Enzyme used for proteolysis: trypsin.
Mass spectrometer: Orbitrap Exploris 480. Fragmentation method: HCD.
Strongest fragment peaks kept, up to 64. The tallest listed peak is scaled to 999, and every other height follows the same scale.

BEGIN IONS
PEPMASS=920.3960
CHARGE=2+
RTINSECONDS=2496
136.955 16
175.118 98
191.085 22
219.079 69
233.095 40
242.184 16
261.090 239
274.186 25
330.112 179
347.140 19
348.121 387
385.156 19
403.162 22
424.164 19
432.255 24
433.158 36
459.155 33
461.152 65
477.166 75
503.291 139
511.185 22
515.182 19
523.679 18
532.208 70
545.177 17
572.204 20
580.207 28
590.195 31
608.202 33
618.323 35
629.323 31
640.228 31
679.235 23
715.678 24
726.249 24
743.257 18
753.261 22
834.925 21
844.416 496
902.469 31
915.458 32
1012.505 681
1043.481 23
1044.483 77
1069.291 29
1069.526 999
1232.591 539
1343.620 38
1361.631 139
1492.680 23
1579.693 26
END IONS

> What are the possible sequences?
MESMEYGPAPEDASAVR, confident

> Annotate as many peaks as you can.
y1 (175.118); y2 (274.186); y4 (432.255); y5 (503.291); y6 (618.323); y8 (844.416); y9 (915.458); y10 (1012.505); y11 (1069.526); y12 (1232.591); y13 (1361.631); y14 (1492.680); y15 (1579.693); b2 (261.090); b3 (348.121); b5 (608.202); y13-18 (1343.620); b3-18 (330.112); b4-18 (461.152); b5-18 (590.195); b6-18 (753.261); a2 (233.095); a5 (580.207); internal-SM-28 (191.085); internal-SM (219.079); internal-ESME (477.166); internal-SMEY (511.185)

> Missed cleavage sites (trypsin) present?
The peptide contains none.

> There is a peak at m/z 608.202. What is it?
m/z 608.202 is identified as b5, representing the first 5 residues (MESME), charge 1+.